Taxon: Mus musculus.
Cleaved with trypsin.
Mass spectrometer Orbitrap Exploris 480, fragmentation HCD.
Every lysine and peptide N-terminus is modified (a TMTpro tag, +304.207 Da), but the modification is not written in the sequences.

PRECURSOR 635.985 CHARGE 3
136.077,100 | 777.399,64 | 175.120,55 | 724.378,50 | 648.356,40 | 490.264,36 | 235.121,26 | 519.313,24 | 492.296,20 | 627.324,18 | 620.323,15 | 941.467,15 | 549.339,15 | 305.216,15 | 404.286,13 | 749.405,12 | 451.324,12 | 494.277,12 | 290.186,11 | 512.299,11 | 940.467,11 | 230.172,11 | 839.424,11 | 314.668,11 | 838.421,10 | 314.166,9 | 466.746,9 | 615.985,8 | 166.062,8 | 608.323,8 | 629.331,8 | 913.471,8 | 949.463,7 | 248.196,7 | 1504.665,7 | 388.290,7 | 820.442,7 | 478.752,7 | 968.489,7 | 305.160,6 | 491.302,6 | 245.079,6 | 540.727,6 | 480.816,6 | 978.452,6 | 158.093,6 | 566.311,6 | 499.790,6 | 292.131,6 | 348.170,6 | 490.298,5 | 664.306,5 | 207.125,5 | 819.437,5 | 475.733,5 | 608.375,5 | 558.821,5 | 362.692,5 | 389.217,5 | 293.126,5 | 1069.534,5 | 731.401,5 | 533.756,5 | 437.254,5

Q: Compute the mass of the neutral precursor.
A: That works out to 1904.933 Da: (m/z − 1.00728) × 3.

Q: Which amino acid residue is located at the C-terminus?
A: Arginine, i.e. R.

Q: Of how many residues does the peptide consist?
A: Residues: 13.

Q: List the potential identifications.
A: VDEEYQNPHTVDR
Probability: 0.99
Next best: none close

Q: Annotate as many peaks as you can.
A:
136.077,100 immonium Y | 777.399,64 b4 | 175.120,55 y1 | 724.378,50 y6 | 648.356,40 b3 | 490.264,36 y4 | 235.121,26 internal PH | 519.313,24 b2 | 492.296,20 unassigned | 627.324,18 y5 | 620.323,15 unassigned | 941.467,15 unassigned | 549.339,15 unassigned | 305.216,15 whole tag | 404.286,13 b1 | 749.405,12 a4 | 451.324,12 unassigned | 494.277,12 unassigned | 290.186,11 unassigned | 512.299,11 unassigned | 940.467,11 b5 | 230.172,11 unassigned | 839.424,11 unassigned | 314.668,11 unassigned | 838.421,10 y7 | 314.166,9 y5(2+) | 466.746,9 unassigned | 615.985,8 unassigned | 166.062,8 unassigned | 608.323,8 unassigned | 629.331,8 unassigned | 913.471,8 unassigned | 949.463,7 unassigned | 248.196,7 unassigned | 1504.665,7 unassigned | 388.290,7 unassigned | 820.442,7 unassigned | 478.752,7 unassigned | 968.489,7 unassigned | 305.160,6 y5-18(2+) | 491.302,6 unassigned | 245.079,6 internal DE | 540.727,6 unassigned | 480.816,6 unassigned | 978.452,6 unassigned | 158.093,6 y1-17 | 566.311,6 unassigned | 499.790,6 unassigned | 292.131,6 internal YQ | 348.170,6 unassigned | 490.298,5 unassigned | 664.306,5 unassigned | 207.125,5 internal PH-28 | 819.437,5 unassigned | 475.733,5 unassigned | 608.375,5 unassigned | 558.821,5 unassigned | 362.692,5 y6(2+) | 389.217,5 y3 | 293.126,5 unassigned | 1069.534,5 unassigned | 731.401,5 unassigned | 533.756,5 unassigned | 437.254,5 unassigned

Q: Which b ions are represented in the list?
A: b1, b2, b3, b4 and b5.

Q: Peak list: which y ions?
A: y1, y3, y4, y5, y6 and y7.

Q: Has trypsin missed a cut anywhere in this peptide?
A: The peptide contains none.

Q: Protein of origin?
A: Phosphorylase b kinase regulatory subunit alpha, skeletal muscle isoform (Phka1, P18826), residues 380 to 392.